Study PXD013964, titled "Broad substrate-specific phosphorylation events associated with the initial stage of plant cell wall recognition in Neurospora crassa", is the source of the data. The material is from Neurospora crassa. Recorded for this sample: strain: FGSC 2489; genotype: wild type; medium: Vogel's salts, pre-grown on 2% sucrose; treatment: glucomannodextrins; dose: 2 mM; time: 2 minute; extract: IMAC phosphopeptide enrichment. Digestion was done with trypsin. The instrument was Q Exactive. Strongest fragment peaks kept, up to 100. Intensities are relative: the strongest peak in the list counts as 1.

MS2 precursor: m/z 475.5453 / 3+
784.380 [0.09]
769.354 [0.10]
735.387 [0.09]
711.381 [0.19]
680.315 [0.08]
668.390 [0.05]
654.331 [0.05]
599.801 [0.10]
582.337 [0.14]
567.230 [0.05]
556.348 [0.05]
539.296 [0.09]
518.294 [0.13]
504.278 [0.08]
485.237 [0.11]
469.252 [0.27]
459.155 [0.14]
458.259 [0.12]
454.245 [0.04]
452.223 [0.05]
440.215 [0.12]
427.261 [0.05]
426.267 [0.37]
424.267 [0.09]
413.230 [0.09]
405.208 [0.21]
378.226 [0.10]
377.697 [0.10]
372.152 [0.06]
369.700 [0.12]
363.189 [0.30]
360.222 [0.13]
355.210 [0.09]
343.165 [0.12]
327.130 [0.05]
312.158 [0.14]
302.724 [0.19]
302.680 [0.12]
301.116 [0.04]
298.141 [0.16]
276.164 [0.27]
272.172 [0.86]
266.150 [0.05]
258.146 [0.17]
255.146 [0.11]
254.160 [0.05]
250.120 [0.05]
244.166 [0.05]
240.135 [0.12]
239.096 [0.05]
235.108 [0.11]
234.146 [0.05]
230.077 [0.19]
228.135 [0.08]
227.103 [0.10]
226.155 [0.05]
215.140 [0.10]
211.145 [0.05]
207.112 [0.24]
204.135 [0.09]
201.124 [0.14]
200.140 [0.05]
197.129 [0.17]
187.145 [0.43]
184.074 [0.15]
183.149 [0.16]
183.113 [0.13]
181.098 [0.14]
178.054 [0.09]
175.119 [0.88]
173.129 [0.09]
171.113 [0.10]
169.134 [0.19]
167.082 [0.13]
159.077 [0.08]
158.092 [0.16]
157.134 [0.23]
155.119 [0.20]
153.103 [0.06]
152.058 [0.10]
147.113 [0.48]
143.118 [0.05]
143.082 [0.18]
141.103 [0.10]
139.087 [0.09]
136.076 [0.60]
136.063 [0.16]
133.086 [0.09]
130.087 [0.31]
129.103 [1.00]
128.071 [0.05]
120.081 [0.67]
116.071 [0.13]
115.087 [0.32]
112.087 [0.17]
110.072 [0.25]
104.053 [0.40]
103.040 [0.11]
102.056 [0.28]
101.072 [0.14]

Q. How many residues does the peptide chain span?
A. The peptide has 12 residues.

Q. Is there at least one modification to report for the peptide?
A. Yes, this peptide has phosphorylation on T10.

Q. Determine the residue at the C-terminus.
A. Arginine (R).

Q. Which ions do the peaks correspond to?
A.
102.056	immonium E
104.053	immonium M
112.087	immonium R-NH3
115.087	a2
143.082	b2
158.092	y1-NH3
175.119	y1
254.160	y2-H2O
255.146	y2-NH3
272.172	y2
301.116	int ADN
343.165	int DNL
355.210	y3-H3PO4
372.152	b4
469.252	y4-H3PO4
485.237	b5
567.230	y4
582.337	y5-H3PO4
680.315	y5
711.381	y6-H3PO4

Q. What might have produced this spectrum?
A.
- AADNLMELNT(+79.97)PR (confidence 0.99)

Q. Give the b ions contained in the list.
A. b2, b4 and b5.

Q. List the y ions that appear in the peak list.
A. y1, y2, y4 and y5.

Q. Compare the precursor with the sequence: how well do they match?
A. Using the theoretical m/z of 475.5462, one obtains an error of -1.8 ppm.

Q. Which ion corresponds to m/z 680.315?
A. m/z 680.315, ion y5, the last 5 residues (LNTPR), charge 1+.